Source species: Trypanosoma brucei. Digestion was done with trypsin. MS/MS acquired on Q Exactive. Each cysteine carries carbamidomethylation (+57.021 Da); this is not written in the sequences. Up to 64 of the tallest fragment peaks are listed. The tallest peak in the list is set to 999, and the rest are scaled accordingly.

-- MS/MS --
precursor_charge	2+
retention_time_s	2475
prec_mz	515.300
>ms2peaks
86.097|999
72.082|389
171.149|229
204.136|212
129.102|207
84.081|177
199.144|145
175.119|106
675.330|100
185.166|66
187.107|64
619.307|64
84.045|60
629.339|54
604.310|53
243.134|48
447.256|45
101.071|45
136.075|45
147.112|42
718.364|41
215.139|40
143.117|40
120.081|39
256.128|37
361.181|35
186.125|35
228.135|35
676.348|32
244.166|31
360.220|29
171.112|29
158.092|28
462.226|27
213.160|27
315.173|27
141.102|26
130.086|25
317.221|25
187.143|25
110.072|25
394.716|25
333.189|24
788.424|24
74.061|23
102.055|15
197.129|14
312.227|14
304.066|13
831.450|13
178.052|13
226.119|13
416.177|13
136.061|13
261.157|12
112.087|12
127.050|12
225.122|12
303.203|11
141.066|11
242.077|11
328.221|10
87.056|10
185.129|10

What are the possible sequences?
VVIVGDSGVGK
Confidence in the match: very high, 99%

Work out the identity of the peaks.
72.082,imm. V
84.081,imm. K-NH3
86.097,imm. L/I
129.102,y1-H2O
130.086,y1-NH3
147.112,y1
171.149,a2
185.166,int(VI-CO)
186.125,y2-H2O
187.107,y2-NH3
199.144,b2
204.136,y2
213.160,int(VI)
303.203,y3
312.227,b3
360.220,y4
447.256,y5
619.307,y7
718.364,y8
831.450,y9

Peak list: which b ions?
b2 and b3.

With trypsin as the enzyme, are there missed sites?
Missed cleavages: none.